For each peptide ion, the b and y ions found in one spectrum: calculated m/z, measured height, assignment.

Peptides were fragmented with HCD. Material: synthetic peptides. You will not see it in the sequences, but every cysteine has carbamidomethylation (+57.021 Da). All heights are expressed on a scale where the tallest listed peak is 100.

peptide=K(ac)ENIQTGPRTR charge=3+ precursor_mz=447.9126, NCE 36
175.119	18	y_1
265.164	2	y_4^2+
276.167	6	y_2
293.675	7	y_5^2+
300.155	9	b_2
344.198	10	y_6^2+
408.228	24	y_7^2+
414.198	6	b_3
464.770	29	y_8^2+
521.791	100	y_9^2+
527.282	10	b_4
529.320	3	y_4
586.313	78	y_10^2+
687.390	9	y_6
815.448	9	y_7

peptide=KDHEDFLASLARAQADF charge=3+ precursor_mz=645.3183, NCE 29
166.086	68	y_1
281.113	33	y_2
352.150	6	y_3
381.188	4	b_3
386.667	10	b_6^2+
443.209	34	b_7^2+
478.727	33	b_8^2+
510.231	3	b_4
522.243	20	b_9^2+
578.785	6	b_10^2+
614.304	5	b_11^2+
625.258	7	b_5
692.354	13	b_12^2+
707.347	14	y_6
727.873	10	b_13^2+
772.326	22	b_6
778.384	48	y_7
791.902	45	b_14^2+
827.421	40	b_15^2+
884.934	100	b_16^2+
891.468	17	y_8
956.447	15	b_8
978.500	31	y_9
1043.479	9	b_9
1049.537	24	y_10

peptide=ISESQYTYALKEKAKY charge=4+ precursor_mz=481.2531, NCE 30
182.081	8	y_1
201.123	18	b_2
310.176	17	y_2
330.166	6	b_3
371.882	7	y_9^3+
381.213	8	y_3
383.727	6	y_6^2+
405.564	5	y_10^3+
417.198	13	b_4
440.269	18	y_7^2+
459.919	5	y_11^3+
475.787	59	y_8^2+
509.308	6	y_4
514.600	3	b_13^3+
531.615	3	y_13^3+
545.257	16	b_5
557.319	100	y_9^2+
603.640	3	y_15^3+
607.843	83	y_10^2+
638.351	15	y_5
689.374	45	y_11^2+
708.320	5	b_6
753.404	6	y_12^2+
766.446	16	y_6
771.396	3	b_13^2+
796.920	38	y_13^2+
879.530	9	y_7
950.567	11	y_8
1113.630	3	y_9
1214.678	2	y_10

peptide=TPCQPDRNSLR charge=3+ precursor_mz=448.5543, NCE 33
175.119	10	y_1
199.108	3	b_2
288.203	2	y_2
323.193	14	y_5^2+
375.235	2	y_3
380.707	1	y_6^2+
429.233	33	y_7^2+
489.278	4	y_4
493.262	27	y_8^2+
573.278	100	y_9^2+
621.804	49	y_10^2+
645.379	2	y_5

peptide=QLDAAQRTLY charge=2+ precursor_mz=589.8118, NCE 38
182.081	30	y_1
242.150	5	b_2
295.165	5	y_2
357.177	3	b_3
499.275	8	b_9^2+
552.314	14	y_4
680.373	28	y_5
751.410	48	y_6
822.447	57	y_7
937.474	100	y_8
1050.558	13	y_9

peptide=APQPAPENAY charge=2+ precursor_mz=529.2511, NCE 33
169.097	7	b_2
182.081	100	y_1
253.118	14	y_2
297.156	16	b_3
367.161	5	y_3
394.208	18	b_4
465.246	53	b_5
562.298	2	b_6
593.257	10	y_5
691.341	30	b_7
761.346	3	y_7
805.384	40	b_8
876.421	18	b_9

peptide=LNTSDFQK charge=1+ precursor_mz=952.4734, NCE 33
147.113	13	y_1
228.134	49	b_2
275.171	41	y_2
329.182	29	b_3
422.240	100	y_3
531.241	38	b_5
537.267	48	y_4
624.299	52	y_5
678.309	16	b_6
725.346	56	y_6
806.368	17	b_7
839.389	30	y_7